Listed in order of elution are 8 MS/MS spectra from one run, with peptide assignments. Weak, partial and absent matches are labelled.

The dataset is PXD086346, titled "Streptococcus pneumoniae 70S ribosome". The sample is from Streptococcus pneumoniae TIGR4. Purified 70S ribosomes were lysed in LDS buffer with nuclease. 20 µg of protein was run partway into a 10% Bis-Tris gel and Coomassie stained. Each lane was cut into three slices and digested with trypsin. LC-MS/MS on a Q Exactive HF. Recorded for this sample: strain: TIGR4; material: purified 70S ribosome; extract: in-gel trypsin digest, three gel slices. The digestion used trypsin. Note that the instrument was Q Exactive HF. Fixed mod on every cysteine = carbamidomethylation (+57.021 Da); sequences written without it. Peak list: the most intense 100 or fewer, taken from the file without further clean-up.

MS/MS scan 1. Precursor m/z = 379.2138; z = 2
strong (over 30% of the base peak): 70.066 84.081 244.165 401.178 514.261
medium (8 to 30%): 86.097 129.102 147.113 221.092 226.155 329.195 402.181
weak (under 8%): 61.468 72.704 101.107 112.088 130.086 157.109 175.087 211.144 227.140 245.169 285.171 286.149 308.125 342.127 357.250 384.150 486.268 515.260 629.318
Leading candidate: unassigned

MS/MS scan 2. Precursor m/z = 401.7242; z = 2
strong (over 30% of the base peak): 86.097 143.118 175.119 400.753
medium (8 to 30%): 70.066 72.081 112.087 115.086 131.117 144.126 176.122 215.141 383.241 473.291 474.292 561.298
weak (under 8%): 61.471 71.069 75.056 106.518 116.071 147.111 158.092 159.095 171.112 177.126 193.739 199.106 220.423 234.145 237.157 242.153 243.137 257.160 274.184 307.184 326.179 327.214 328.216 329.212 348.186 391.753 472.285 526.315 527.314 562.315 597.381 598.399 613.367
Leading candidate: no peptide assigned

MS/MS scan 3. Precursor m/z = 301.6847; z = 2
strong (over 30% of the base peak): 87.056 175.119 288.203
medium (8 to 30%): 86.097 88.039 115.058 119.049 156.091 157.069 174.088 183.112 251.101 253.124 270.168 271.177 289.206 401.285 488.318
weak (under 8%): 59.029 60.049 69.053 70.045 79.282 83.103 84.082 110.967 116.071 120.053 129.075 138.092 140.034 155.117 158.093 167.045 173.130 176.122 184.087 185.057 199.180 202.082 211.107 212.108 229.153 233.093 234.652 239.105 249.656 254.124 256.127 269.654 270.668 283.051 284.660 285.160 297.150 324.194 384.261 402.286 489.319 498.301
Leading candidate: no confident match

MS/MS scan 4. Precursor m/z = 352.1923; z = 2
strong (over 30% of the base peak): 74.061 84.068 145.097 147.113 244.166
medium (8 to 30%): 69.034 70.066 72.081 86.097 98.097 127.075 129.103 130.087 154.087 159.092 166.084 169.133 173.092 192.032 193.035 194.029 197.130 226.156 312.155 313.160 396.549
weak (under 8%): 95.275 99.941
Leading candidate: unknown

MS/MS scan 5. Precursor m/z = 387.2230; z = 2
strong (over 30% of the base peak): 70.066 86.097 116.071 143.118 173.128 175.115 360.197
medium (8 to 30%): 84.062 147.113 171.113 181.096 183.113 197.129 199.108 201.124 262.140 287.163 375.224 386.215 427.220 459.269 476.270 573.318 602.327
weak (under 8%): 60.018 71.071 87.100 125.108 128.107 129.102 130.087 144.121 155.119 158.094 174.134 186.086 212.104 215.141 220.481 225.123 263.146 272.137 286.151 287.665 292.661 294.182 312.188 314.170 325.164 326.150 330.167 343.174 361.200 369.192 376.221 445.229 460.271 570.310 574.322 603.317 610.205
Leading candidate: LSPTIDK [80%]
Ions assigned: 70.066 is immonium P; 71.071 is immonium P M+1; 86.097 is immonium L/I; 87.100 is immonium L/I M+1; 129.102 is y1-18; 130.087 is y1-17; 147.113 is y1; 171.113 is int PT-28; 173.128 is a2; 181.096 is int PT-18; 183.113 is b2-18; 197.129 is int TI-18; 199.108 is int PT; 201.124 is b2; 215.141 is int TI; 262.140 is y2; 263.146 is y2 M+1; 287.163 is y5^2+; 287.665 is y5^2+ M+1; 330.167 is int TID; 375.224 is y3; 427.220 is int PTID; 476.270 is y4; 573.318 is y5; 574.322 is y5 M+1

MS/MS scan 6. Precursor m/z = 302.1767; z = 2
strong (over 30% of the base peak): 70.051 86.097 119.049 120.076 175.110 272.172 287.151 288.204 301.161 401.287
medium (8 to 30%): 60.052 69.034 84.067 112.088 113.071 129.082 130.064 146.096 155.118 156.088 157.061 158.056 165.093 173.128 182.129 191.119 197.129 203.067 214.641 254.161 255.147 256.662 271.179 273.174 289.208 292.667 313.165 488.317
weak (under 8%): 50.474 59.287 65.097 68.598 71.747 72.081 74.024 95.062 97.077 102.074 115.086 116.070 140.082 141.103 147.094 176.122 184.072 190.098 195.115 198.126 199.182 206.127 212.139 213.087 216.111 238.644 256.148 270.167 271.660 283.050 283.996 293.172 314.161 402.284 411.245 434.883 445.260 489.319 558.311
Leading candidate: no confident match

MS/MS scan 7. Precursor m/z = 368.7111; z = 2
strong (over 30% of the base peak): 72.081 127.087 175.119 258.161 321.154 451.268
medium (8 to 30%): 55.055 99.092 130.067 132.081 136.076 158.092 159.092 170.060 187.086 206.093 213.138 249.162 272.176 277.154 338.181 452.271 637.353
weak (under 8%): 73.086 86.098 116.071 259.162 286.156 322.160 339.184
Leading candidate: none found

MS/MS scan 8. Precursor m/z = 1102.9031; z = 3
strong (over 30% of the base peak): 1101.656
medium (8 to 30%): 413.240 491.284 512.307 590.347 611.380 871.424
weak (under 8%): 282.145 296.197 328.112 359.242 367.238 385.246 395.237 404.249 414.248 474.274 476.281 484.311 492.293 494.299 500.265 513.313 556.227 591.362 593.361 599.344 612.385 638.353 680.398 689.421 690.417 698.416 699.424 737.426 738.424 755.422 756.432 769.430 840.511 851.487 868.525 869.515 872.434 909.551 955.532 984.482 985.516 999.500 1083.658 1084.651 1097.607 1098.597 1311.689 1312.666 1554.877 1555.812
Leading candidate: unidentified